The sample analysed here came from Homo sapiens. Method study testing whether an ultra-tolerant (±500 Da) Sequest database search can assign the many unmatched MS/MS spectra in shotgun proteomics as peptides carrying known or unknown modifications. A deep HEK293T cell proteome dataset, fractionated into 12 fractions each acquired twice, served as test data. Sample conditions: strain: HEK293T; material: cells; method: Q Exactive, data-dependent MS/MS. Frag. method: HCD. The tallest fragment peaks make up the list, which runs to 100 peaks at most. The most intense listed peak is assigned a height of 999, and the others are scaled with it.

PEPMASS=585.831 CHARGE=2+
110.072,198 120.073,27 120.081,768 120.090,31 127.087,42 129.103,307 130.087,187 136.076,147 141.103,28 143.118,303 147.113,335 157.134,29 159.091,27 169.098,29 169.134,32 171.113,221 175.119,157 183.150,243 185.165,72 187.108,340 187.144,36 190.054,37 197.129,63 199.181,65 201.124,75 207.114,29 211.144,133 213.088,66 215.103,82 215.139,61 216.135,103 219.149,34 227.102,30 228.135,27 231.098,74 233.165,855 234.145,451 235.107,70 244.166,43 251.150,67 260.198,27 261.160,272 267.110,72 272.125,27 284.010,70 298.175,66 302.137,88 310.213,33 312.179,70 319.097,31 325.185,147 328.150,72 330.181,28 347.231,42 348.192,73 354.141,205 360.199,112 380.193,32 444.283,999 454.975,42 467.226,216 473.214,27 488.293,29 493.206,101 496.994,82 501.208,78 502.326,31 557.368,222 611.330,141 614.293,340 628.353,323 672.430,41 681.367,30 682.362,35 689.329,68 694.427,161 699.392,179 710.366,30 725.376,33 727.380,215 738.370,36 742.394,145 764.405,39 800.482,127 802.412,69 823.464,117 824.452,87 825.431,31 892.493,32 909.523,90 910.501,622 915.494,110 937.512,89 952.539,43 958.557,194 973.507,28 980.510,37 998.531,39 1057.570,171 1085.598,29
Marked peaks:
m/z 444.283: y4
m/z 233.165: a2
m/z 120.081: F immonium
m/z 910.501: y8
m/z 234.145: y2
m/z 614.293: b5
m/z 147.113: y1
m/z 129.103: y1-H2O
m/z 261.160: b2
m/z 183.150: int(LP-CO)
m/z 557.368: y5
m/z 467.226: int(SEHL)
m/z 727.380: b6
m/z 354.141: int(SEH)
m/z 110.072: H immonium
m/z 130.087: y1-NH3
m/z 1057.570: y9
m/z 694.427: y6
m/z 211.144: int(LP)
m/z 823.464: y7
m/z 216.135: y2-H2O
m/z 909.523: a8
m/z 937.512: b8
m/z 501.208: int(FSEH)
m/z 201.124: int(LS)
m/z 348.192: b3
m/z 267.110: int(EH)
m/z 235.107: int(FS)
m/z 251.150: int(HL)
m/z 298.175: int(PLS)
m/z 347.231: y3
m/z 892.493: y8-H2O
m/z 380.193: int(EHL)
m/z 207.114: int(FS-CO)
m/z 330.181: b3-H2O
What it could be:
  IFSEHLPLSK: 99%
Modified residues: none
Molecular formula: C55H87N13O15
Theoretical neutral mass: 1169.6445 Da
Protein: Exosome complex exonuclease RRP44 (DIS3, Q9Y2L1)
Location: 227-236
Protein's organism: Homo sapiens
Precursor neutral mass: 1169.647 Da